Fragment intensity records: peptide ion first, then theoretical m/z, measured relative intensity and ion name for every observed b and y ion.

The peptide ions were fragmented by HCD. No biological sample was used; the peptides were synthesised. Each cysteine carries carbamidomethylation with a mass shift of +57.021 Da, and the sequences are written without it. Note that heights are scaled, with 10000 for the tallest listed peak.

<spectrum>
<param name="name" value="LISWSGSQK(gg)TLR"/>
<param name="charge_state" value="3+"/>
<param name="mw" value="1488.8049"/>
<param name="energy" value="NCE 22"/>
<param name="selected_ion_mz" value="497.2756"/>
<mzs>175.12 227.18 314.21 389.25 452.25 495.77 588.81 631.39 632.33 688.87 759.45 903.50 990.53</mzs>
<intensities>200 1500 100 200 100 1100 800 300 10000 1200 100 400 900</intensities>
<ion>"y1" "b2" "b3" "y3" "y7++" "y8++" "y9++" "y4" "y10++" "y11++" "y5" "y7" "y8"</ion>
</spectrum>

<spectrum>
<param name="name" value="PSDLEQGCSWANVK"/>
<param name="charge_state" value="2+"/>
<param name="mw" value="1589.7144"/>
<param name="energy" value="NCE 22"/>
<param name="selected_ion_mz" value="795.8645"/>
<mzs>147.11 185.09 246.18 300.12 360.22 413.20 431.26 525.25 542.25 589.77 617.34 646.31 670.30 703.82 704.37 727.33 747.34 864.40 887.36 921.42 974.39 1049.48 1160.47 1178.53 1231.50 1291.61 1345.55 1406.64 1444.62 1493.67</mzs>
<intensities>2200 1400 1700 4600 2600 4199 3201 200 7300 200 1400 200 4900 700 2800 900 1100 2100 1200 10000 800 7900 1400 6099 1700 1700 1100 2200 1700 1100</intensities>
<ion>"y1" "b2" "y2" "b3" "y3" "b4" "y4" "y9++" "b5" "y10++" "y5" "y11++" "b6" "y12++" "y6" "b7" "y13++" "y7" "b8" "y8" "b9" "y9" "b10" "y10" "b11" "y11" "b12" "y12" "b13" "y13"</ion>
</spectrum>

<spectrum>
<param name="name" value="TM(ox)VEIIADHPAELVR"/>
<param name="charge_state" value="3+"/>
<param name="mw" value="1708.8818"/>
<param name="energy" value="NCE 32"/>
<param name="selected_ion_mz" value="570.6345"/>
<mzs>175.12 249.09 274.19 342.71 348.16 387.27 411.24 468.75 477.20 504.27 516.31 560.81 587.35 590.29 617.35 681.87 684.40 731.41 774.41 804.92 821.46 936.49 1007.53 1120.61 1233.69</mzs>
<intensities>1975 7285 247 2098 1482 864 1852 617 988 2469 741 4443 1111 370 3828 4075 10000 6172 123 247 3210 1852 2715 1235 247</intensities>
<ion>"y1" "b2" "y2" "y6++" "b3" "y3" "y7++" "y8++" "b4" "y9++" "y4" "y10++" "y5" "b5" "y11++" "y12++" "y6" "y13++" "b7" "y14++" "y7" "y8" "y9" "y10" "y11"</ion>
</spectrum>

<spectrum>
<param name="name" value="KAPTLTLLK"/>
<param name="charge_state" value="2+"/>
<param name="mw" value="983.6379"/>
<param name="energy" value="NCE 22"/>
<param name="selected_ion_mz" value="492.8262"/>
<mzs>147.11 200.14 260.20 393.26 428.78 474.33 587.41 688.46 725.46 785.51 838.54 856.55</mzs>
<intensities>700 3000 200 4600 400 200 200 300 400 10000 1000 3999</intensities>
<ion>"y1" "b2" "y2" "y7++" "y8++" "y4" "y5" "y6" "b7" "y7" "b8" "y8"</ion>
</spectrum>